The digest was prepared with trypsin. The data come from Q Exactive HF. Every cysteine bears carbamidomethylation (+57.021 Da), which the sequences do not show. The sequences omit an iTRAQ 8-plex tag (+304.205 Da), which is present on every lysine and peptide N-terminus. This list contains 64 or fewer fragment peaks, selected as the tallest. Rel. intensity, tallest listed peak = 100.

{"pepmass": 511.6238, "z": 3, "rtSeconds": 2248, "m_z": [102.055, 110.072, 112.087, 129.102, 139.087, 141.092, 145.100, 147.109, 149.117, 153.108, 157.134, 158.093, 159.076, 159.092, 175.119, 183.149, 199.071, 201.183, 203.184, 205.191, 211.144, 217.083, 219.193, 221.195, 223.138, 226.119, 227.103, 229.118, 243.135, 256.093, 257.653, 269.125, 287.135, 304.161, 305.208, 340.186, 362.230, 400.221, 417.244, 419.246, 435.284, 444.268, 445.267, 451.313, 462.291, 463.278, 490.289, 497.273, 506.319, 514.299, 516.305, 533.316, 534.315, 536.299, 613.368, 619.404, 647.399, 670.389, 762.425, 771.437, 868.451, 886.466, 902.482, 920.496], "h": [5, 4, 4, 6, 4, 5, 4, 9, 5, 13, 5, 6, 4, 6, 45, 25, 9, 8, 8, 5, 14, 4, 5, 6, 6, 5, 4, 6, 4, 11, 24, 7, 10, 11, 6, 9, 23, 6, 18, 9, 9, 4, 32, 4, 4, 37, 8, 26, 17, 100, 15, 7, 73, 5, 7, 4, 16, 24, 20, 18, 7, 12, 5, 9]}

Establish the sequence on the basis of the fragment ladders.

The precursor ion at m/z 511.6238 carries charge 3+, so its neutral mass is 1531.850 Da.

Reading from the C-terminal end, the y series starts at water plus a proton (19.018):
y1 175.119: +156.101 = R
y2 304.161: +129.042 = E
y3 417.244: +113.083 = L/I
y4 514.299: +97.055 = P
y5 613.368: +99.069 = V
y6 670.389: +57.021 = G
y7 771.437: +101.048 = T
y8 886.466: +115.029 = D
Remainder from the last y ion to MH+: 646.39 = perhaps R + W, after taking off the terminal +304.21 (order unknown)

The b series is read from the N-terminus and starts from a proton (1.007):
b1 362.230: +361.223 = G with the terminal +304.21
b2 463.278: +101.048 = T
b3 534.315: +71.037 = A
b4 647.399: +113.084 = L/I
b5 762.425: +115.026 = D
b7 920.496: +158.071 = perhaps A + S, or G + T (order unknown)

The peptide comes out as GTALDTGVPLER, calculated mass 1531.851 Da. The masses do not tell L from I, so that choice is not read from the ladders.

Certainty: 99%
What each peak is: 175.119 (y1+); 304.161 (y2+); 417.244 (y3+); 514.299 (y4+); 257.653 (y4++); 613.368 (y5+); 670.389 (y6+); 771.437 (y7+); 886.466 (y8+); 362.230 (b1+); 463.278 (b2+); 534.315 (b3+); 647.399 (b4+); 762.425 (b5+); 920.496 (b7+); 158.093 (y1-NH3+); 287.135 (y2-NH3+); 400.221 (y3-NH3+); 497.273 (y4-NH3+); 868.451 (y8-H2O+); 445.267 (b2-H2O+); 516.305 (b3-H2O+); 902.482 (b7-H2O+); 435.284 (a2+); 506.319 (a3+); 619.404 (a4+); 159.076 (internal-TG); 183.149 (internal-PL-CO); 199.071 (internal-DT-H2O); 211.144 (internal-PL); 217.083 (internal-DT); 229.118 (internal-LD); 243.135 (internal-LE); 340.186 (internal-PLE); 102.055 (imm. E); 112.087 (imm. R-NH3)